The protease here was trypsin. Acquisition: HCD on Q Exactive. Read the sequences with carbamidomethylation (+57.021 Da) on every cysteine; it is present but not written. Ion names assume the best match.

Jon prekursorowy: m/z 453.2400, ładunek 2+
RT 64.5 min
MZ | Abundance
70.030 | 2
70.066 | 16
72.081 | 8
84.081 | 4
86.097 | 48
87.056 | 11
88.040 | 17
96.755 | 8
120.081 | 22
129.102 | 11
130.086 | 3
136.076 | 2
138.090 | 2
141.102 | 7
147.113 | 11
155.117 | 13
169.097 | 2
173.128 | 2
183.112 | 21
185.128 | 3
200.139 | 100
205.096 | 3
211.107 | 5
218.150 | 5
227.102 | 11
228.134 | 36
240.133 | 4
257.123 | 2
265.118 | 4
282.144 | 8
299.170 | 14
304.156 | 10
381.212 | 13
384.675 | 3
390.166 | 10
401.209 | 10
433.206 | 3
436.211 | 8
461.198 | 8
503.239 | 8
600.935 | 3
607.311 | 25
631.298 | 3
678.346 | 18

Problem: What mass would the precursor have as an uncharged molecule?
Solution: Taking the proton mass 1.00728 off the m/z and then multiplying by 2 gives 904.465 Da.

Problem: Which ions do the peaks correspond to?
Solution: 70.07 is imm. P | 84.08 is imm. K-NH3 | 86.10 is imm. L/I | 87.06 is a1 | 129.10 is y1-H2O | 130.09 is y1-NH3 | 136.08 is imm. Y | 141.10 is int. AP-CO | 147.11 is y1 | 169.10 is int. AP | 185.13 is int. LA | 200.14 is a2 | 211.11 is b2-NH3 | 218.15 is y2 | 227.10 is int. PE | 228.13 is b2 | 282.14 is b3-NH3 | 299.17 is b3 | 304.16 is y5^2 | 381.21 is y3 | 390.17 is int. PEY | 607.31 is y5 | 678.35 is y6

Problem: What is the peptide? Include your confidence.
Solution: {"NLAPEYAK": "high, 99%"}

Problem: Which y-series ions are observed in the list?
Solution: y1, y2, y3, y5 and y6.

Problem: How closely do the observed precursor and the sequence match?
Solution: m/z calculated: 453.2400. Resulting error: 0.0 ppm.

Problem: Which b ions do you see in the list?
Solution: b2 and b3.

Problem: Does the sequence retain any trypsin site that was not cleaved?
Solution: No, none.